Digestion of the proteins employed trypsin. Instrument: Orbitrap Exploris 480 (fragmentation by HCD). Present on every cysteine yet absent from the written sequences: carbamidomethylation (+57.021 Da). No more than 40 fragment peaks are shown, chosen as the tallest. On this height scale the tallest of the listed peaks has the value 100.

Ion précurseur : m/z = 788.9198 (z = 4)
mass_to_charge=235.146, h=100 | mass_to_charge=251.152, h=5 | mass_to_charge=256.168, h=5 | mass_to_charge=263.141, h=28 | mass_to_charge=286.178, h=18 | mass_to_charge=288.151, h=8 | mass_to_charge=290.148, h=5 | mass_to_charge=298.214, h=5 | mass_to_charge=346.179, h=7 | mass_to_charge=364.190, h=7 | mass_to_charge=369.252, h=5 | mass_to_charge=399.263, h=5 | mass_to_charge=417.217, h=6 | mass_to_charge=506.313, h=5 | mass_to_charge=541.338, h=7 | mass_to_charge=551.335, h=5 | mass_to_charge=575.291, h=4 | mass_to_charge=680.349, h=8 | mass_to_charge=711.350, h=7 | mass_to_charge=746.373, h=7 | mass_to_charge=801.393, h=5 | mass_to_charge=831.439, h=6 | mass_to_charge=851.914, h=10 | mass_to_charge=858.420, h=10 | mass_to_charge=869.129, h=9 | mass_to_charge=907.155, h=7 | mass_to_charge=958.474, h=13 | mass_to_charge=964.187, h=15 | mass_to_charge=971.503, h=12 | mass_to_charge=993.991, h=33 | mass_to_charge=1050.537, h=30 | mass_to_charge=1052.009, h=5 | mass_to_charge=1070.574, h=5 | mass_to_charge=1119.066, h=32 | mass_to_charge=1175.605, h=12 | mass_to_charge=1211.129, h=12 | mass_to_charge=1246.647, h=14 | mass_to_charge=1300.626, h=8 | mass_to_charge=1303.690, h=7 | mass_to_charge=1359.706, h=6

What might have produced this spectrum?
YVTALLAALHLANVTSLQQQQQADREDR 0.99

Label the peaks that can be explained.
235.146 (a2); 251.152 (int(LH)); 256.168 (int(LAA)); 263.141 (b2); 286.178 (int(TAL)); 288.151 (y4²⁺); 290.148 (y2); 298.214 (int(ALL)); 346.179 (b3-H2O); 364.190 (b3); 369.252 (int(ALLA)); 399.263 (int(TALL)); 417.217 (b4-H2O); 575.291 (y4); 746.373 (y19³⁺); 801.393 (y13²⁺); 831.439 (y22³⁺); 851.914 (y14²⁺); 869.129 (y23³⁺); 958.474 (y16²⁺); 964.187 (y26³⁺); 993.991 (y17²⁺); 1050.537 (y18²⁺); 1119.066 (y19²⁺); 1175.605 (y20²⁺); 1211.129 (y21²⁺); 1246.647 (y22²⁺)

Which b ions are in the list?
b2 and b3.

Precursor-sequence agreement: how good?
The theoretical m/z is 788.9166, which gives an error of +4.0 ppm.

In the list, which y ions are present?
y2, y4, y13, y14, y16, y17, y18, y19, y20, y21, y22, y23 and y26.

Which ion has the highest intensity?
Ion a2 is the peak at m/z 235.146: the first 2 residues (YV), charge 1+, minus CO.